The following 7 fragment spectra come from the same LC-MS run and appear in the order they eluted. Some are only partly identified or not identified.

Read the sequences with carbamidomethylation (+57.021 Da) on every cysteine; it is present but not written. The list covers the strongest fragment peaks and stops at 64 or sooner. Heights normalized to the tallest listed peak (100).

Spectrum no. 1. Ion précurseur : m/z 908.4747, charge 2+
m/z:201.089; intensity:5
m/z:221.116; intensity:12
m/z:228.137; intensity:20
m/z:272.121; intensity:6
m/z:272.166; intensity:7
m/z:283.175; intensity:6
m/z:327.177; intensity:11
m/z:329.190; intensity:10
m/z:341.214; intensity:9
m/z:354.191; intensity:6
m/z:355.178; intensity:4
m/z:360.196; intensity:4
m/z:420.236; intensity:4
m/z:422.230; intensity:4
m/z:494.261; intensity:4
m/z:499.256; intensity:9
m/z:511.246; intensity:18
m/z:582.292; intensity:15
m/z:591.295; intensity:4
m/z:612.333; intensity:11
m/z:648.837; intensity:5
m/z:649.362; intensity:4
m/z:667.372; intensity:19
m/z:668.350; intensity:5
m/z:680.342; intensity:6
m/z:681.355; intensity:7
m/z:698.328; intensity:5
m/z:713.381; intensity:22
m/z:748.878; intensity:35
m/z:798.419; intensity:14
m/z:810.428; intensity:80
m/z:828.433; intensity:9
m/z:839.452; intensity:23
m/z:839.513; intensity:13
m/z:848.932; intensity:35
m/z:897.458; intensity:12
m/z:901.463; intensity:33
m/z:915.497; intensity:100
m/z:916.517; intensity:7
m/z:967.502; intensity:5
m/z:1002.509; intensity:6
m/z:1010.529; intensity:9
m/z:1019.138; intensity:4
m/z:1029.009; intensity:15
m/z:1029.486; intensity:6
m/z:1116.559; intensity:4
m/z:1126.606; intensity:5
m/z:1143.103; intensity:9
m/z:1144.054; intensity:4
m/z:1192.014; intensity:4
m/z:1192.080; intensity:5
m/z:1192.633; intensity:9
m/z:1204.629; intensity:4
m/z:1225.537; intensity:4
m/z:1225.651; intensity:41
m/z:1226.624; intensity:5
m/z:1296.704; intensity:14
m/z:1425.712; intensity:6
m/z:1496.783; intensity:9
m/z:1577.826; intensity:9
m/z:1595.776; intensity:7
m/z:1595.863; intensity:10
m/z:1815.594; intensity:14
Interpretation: NRLDLTTTPGGVAEAVTT (99%)
Theoretical neutral mass: 1814.9374 Da
Precursor neutral mass: 1814.935 Da
Peptide ends: one end was not made by the enzyme
What each peak is:
y2 +TT	221.116
y6	591.295
y10	901.463
y11 +T	1002.509
y13 +TT	1204.629
b4	499.256
b6 +LT	713.381
b8 +TT	915.497
b11 +PGG	1126.606
b12 +V	1225.651
b13 +A	1296.704
b13^2	648.837
b14 +E	1425.712
b15 +A	1496.783
b15^2	748.878
b16 +V	1595.863
b16^2	798.419
b17^2 +T	848.932
b16-H2O	1577.826
int(AEA)	272.121

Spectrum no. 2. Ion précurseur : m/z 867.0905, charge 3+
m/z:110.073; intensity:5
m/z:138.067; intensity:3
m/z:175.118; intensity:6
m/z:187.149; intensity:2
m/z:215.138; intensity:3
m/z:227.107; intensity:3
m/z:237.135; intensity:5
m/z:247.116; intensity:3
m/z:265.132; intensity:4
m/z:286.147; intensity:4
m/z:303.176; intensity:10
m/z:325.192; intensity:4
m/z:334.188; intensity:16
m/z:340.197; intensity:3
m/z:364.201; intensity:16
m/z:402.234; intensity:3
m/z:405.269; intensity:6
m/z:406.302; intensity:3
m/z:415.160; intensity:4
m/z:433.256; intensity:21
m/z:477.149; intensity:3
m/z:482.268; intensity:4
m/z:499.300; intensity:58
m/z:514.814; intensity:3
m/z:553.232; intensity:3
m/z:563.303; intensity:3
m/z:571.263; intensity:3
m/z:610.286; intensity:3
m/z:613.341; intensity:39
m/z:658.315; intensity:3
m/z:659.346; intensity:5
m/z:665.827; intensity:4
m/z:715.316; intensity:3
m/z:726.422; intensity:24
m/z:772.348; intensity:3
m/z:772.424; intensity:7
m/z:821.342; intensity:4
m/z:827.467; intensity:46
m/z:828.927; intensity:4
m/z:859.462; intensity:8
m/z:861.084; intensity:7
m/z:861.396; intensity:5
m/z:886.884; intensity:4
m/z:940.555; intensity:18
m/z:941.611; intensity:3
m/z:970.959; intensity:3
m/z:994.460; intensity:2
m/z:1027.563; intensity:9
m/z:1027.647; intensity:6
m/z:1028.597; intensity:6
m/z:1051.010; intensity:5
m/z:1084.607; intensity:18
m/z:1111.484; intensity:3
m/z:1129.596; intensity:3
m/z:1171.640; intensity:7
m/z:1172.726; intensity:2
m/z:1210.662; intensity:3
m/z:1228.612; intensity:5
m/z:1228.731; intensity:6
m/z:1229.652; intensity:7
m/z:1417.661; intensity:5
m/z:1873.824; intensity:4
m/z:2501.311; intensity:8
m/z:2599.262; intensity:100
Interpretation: PVHVPELSSGGSGS(+79.97)GSGSLTLNPVQR (35%) / PVHVPELSSGGS(+79.97)GSGSGSLTLNPVQR (35%) / PVHVPELSS(+79.97)GGSGSGSGSLTLNPVQR (25%)
Precursor neutral mass: 2598.250 Da
What each peak is, taking the likeliest candidate:
y1 +R	175.118
y2 +Q	303.176
y4 +PV	499.300
y5 +N	613.341
y6 +L	726.422
y7 +T	827.467
y8 +L	940.555
y10 +GS	1084.607
y11 +S	1171.640
y20^2	970.959
b3 +PVH	334.188
b4 +V	433.256
b6 +PE	659.346
b7 +L	772.424
b8 +S	859.462
b19^2	886.884
b20 +T	1873.824
y2-NH3	286.147
y4-NH3	482.268
y12-H2O	1210.662
b15-H3PO4^2	665.827
b16-H3PO4	1417.661
b18-H2O^2	821.342
precursor-H2O^3	861.084
int(LT)	215.138
int(VH)	237.135
imm(H)	110.073

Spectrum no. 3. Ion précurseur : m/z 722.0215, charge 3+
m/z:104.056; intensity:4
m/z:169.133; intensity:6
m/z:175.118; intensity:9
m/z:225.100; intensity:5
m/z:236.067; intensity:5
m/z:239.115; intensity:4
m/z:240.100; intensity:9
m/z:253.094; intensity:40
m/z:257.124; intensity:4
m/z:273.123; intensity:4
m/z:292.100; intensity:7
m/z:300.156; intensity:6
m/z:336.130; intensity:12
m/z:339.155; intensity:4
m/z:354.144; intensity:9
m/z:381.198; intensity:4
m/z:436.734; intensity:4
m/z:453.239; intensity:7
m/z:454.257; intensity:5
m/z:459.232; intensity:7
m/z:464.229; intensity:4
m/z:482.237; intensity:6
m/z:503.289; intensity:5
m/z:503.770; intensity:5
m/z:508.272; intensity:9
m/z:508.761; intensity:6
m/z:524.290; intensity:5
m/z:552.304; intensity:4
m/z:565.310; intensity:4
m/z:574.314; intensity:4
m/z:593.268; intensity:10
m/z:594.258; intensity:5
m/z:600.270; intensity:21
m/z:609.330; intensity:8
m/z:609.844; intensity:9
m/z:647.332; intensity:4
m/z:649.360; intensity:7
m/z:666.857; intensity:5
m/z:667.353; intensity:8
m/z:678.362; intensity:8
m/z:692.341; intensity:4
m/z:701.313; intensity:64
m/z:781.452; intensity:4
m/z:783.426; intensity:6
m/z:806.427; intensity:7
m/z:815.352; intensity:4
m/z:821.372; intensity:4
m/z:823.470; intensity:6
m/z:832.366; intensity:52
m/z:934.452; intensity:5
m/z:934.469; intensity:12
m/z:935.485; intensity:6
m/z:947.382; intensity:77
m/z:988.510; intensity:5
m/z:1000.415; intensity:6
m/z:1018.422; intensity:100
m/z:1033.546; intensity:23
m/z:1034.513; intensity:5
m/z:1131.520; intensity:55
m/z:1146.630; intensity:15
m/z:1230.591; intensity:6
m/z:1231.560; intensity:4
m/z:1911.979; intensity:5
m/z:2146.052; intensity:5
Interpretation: DHTKPVQQVLADMTN(-17.03)GGVDR (65%)
Precursor neutral mass: 2163.043 Da
What each peak is:
y1 +R	175.118
y6	600.270
y7 +T	701.313
y8 +M	832.366
y9 +D	947.382
y10 +A	1018.422
y11 +L	1131.520
y12 +V	1230.591
y18	1911.979
b2 +DH	253.094
b3 +T	354.144
b4 +K	482.237
b6 +PV	678.362
b7 +Q	806.427
b8 +Q	934.469
b9 +V	1033.546
b10 +L	1146.630
b11^2 +A	609.330
b12^2 +D	666.857
y2-NH3	273.123
y10-H2O	1000.415
b3-H2O	336.130
b4-H2O	464.229
b8-NH3^2	459.232
b9-H2O^2	508.272
b9-NH3^2	508.761
b10-NH3^2	565.310
a2	225.100
int(HT)	239.115
int(QQ)	257.124
int(LAD)	300.156
b12^2 iso1	667.353

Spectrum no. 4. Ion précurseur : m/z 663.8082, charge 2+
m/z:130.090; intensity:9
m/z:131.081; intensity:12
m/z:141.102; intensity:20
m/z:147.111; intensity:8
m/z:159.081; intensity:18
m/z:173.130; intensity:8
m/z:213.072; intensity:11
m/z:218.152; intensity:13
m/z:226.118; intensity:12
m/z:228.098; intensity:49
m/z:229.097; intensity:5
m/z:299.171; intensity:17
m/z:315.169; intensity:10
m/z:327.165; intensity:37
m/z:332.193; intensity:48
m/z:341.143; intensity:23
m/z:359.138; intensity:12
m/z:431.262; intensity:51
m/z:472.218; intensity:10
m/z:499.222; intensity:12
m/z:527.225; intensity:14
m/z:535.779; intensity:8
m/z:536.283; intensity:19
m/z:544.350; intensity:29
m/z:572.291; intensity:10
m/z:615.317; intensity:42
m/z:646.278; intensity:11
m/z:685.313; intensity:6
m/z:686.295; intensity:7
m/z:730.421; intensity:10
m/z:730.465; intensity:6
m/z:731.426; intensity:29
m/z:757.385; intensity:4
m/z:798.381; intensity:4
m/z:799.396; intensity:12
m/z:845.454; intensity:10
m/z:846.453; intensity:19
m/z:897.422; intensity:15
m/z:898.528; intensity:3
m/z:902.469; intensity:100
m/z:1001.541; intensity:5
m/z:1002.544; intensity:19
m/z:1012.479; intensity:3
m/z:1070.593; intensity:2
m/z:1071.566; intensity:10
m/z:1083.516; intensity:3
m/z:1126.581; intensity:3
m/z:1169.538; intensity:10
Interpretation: SAS(+79.97)VGDWIVNAK (90%) / S(+79.97)ASVGDWIVNAK (5%)
Theoretical neutral mass: 1325.6017 Da
Precursor neutral mass: 1325.602 Da
What each peak is, taking the likeliest candidate:
y1 +K	147.111
y2 +A	218.152
y3 +N	332.193
y4 +V	431.262
y5 +I	544.350
y6 +W	730.421
y7 +D	845.454
y8 +G	902.469
y9 +V	1001.541
y3-NH3	315.169
y10-H3PO4^2	535.779
b3-H3PO4	228.098
b4-H3PO4	327.165
b6-H3PO4	499.222
b8-H3PO4	798.381
a2	131.081
int(GDW)	359.138
int(GDWI)	472.218

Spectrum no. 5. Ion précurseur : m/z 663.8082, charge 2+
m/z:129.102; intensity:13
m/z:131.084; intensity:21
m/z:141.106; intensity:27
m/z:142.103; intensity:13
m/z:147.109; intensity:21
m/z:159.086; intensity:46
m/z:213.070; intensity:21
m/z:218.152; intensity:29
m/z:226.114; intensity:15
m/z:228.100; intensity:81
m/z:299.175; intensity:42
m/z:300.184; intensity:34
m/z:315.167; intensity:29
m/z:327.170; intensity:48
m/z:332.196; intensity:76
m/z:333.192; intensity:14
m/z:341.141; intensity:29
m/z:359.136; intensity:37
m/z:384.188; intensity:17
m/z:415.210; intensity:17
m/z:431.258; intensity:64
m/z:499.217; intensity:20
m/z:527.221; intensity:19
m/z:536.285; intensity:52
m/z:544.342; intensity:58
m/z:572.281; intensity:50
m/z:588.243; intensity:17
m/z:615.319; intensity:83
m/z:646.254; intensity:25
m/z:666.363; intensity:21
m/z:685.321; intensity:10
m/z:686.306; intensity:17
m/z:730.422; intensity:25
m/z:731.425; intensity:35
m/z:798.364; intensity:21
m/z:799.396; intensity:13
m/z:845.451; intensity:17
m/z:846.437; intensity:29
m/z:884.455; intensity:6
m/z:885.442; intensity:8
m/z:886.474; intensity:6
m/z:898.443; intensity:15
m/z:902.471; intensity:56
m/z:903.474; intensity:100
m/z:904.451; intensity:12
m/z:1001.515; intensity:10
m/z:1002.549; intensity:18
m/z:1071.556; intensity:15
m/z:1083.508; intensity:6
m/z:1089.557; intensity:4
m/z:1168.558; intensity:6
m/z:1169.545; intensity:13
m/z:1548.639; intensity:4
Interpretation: S(+79.97)ASVGDWIVNAK (50%) / SAS(+79.97)VGDWIVNAK (45%)
Precursor neutral mass: 1325.602 Da
What each peak is, taking the likeliest candidate:
y2 +AK	218.152
y3 +N	332.196
y4 +V	431.258
y5 +I	544.342
y6 +W	730.422
y7 +D	845.451
y8 +G	902.471
y1-H2O	129.102
y3-NH3	315.167
y8-H2O	884.455
y8-NH3	885.442
y10-NH3	1071.556
y10-NH3^2	536.285
b3-H3PO4	228.100
b4-H3PO4	327.170
b5-H3PO4	384.188
b6-H3PO4	499.217
b8-H3PO4	798.364
int(GDW)	359.136

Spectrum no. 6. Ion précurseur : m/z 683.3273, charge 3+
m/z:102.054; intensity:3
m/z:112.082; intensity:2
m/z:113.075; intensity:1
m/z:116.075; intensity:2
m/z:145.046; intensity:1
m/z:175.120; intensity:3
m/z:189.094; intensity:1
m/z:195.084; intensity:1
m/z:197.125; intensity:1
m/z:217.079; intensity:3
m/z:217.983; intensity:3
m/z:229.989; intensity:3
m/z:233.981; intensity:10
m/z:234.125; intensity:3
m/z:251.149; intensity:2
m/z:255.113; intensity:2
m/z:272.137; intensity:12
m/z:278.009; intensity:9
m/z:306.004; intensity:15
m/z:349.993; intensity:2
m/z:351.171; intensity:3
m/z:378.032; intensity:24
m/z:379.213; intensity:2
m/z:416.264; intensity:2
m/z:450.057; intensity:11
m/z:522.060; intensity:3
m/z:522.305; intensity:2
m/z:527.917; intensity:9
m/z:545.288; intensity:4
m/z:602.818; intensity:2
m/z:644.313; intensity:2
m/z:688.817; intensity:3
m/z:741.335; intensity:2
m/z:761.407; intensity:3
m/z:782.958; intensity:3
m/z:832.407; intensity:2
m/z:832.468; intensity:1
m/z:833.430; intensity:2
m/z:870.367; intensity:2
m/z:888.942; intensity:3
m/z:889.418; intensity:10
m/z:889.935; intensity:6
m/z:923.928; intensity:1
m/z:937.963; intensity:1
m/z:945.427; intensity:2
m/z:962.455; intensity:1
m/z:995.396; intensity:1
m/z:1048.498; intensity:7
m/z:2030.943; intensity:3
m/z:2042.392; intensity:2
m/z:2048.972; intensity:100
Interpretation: RN(+0.98)SRGEGEISEASEEQIR (80%)
Precursor neutral mass: 2046.960 Da
What each peak is:
y1 +R	175.120
y3 +QI	416.264
y9	1048.498
b2 +RN(+0.98)	272.137
b6^2	351.171
b2-NH3	255.113
b7-NH3	741.335
b8-NH3	870.367
imm(E)	102.054

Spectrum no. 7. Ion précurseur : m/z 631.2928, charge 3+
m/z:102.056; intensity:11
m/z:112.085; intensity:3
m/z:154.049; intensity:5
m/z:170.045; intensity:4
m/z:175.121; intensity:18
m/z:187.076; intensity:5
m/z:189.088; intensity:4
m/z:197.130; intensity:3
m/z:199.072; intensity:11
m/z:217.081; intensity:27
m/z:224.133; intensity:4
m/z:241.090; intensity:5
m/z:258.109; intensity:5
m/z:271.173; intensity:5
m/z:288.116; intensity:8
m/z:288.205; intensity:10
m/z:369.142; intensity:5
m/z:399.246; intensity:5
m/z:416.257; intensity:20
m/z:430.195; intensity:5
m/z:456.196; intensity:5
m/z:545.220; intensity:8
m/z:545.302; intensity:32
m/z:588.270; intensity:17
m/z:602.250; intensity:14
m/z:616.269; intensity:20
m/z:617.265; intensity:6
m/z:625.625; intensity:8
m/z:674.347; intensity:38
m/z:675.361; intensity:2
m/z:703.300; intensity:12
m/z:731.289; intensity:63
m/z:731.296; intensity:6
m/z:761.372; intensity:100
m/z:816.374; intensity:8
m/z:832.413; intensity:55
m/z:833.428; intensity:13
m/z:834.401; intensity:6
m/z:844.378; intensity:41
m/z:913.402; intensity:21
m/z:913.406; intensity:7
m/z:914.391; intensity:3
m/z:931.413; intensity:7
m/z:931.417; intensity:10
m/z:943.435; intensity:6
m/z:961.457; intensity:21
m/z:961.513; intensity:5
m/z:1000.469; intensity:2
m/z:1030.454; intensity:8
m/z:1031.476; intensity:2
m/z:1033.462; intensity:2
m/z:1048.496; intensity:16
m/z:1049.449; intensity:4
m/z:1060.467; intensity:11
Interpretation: N(+0.98)SRGEGEISEASEEQIR (95%)
Theoretical neutral mass: 1890.8555 Da
Precursor neutral mass: 1890.857 Da
What each peak is:
y1 +R	175.121
y2 +I	288.205
y3 +Q	416.257
y4 +E	545.302
y5 +E	674.347
y6 +S	761.372
y7 +A	832.413
y8 +E	961.457
y9 +S	1048.496
b6	602.250
b7 +E	731.296
b8 +I	844.378
b9 +S	931.413
b10 +E	1060.467
y2-NH3	271.173
y8-H2O	943.435
y9-NH3	1031.476
b9-H2O	913.402
b9-NH3	914.391
a7	703.300
precursor-NH3^3	625.625
int(SE-CO)	189.088
int(SE-H2O)	199.072
int(SE)	217.081
int(EQ)	258.109
int(SEA)	288.116
imm(E)	102.056
imm(R-NH3)	112.085

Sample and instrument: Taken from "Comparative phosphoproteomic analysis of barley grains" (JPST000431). The sample: organism: Hordeum vulgare; material: seed embryo; extract: phosphopeptide enrichment (HAMMOC). Digestion of the proteins employed trypsin. Recorded on TripleTOF 5600.